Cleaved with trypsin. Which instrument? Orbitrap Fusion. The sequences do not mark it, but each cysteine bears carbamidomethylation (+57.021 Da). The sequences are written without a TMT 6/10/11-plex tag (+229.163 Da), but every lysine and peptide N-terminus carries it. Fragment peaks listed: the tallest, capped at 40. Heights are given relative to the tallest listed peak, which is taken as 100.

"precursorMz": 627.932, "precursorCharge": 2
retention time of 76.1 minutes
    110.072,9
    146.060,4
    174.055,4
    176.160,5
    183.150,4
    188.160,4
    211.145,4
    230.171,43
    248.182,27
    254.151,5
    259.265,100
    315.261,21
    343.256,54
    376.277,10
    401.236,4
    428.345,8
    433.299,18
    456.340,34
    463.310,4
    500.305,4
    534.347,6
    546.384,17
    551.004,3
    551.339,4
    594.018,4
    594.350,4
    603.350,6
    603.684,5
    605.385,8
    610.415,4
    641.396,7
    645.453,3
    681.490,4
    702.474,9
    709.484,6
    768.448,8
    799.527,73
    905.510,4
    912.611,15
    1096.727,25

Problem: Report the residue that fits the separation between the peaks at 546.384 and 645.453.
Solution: Spacing 99.069 -> valine (V), residue mass 99.068.

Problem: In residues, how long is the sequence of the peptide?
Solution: The peptide has 8 residues.

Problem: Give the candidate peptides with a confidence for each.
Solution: LLPGVLGK
How sure: 99%
Also possible: -

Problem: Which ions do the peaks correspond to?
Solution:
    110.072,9 [?]
    146.060,4 [?]
    174.055,4 [?]
    176.160,5 [?]
    183.150,4 [LP-28 internal]
    188.160,4 [?]
    211.145,4 [LP internal]
    230.171,43 [whole tag]
    248.182,27 [?]
    254.151,5 [PGV internal]
    259.265,100 [?]
    315.261,21 [a1]
    343.256,54 [b1]
    376.277,10 [y1]
    401.236,4 [?]
    428.345,8 [a2]
    433.299,18 [y2]
    456.340,34 [b2]
    463.310,4 [?]
    500.305,4 [?]
    534.347,6 [?]
    546.384,17 [y3]
    551.004,3 [?]
    551.339,4 [?]
    594.018,4 [?]
    594.350,4 [?]
    603.350,6 [?]
    603.684,5 [?]
    605.385,8 [?]
    610.415,4 [b4]
    641.396,7 [?]
    645.453,3 [y4]
    681.490,4 [a5]
    702.474,9 [y5]
    709.484,6 [b5]
    768.448,8 [?]
    799.527,73 [y6]
    905.510,4 [?]
    912.611,15 [y7]
    1096.727,25 [?]